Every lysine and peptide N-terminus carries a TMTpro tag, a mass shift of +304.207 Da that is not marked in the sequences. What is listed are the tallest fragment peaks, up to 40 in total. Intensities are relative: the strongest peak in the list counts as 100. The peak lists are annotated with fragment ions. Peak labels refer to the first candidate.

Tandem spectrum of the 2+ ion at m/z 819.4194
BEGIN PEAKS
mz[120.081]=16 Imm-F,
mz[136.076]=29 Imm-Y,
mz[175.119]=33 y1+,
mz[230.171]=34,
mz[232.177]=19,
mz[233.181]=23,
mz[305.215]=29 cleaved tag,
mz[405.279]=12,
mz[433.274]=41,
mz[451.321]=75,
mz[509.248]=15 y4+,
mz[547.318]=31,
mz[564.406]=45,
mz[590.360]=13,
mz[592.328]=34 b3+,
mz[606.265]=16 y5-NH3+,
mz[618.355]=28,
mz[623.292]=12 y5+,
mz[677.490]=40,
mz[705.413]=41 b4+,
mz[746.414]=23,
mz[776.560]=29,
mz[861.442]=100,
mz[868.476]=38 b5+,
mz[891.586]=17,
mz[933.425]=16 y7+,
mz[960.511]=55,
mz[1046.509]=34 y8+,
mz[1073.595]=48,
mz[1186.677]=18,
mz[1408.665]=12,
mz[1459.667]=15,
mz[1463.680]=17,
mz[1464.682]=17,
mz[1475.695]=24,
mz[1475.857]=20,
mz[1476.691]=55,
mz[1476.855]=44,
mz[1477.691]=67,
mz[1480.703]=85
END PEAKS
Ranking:
- GTELYFNYGNR - secure
Modified residues: only the fixed ones
Explained intensity: 24%
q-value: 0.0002
Species: Mus musculus
Precursor neutral mass: 1636.824 Da
Residues the ladder does not order: G1-E3, Y8-N10
Likely also present: QNAQDVLLK, charge 2, m/z 819.00; its peaks: 451.32 -> y1+; 547.32 -> b2+; 564.41 -> y2+; 618.36 -> b3+; 677.49 -> y3+; 746.41 -> b4+; 776.56 -> y4+; 861.44 -> b5+; 891.59 -> y5+; 960.51 -> b6+; 1073.60 -> b7+; 1186.68 -> b8+

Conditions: Species: Mus musculus. Recorded for this sample: material: heart tissue; fraction: 40. The digestion used trypsin. Setup: Q Exactive HF, HCD.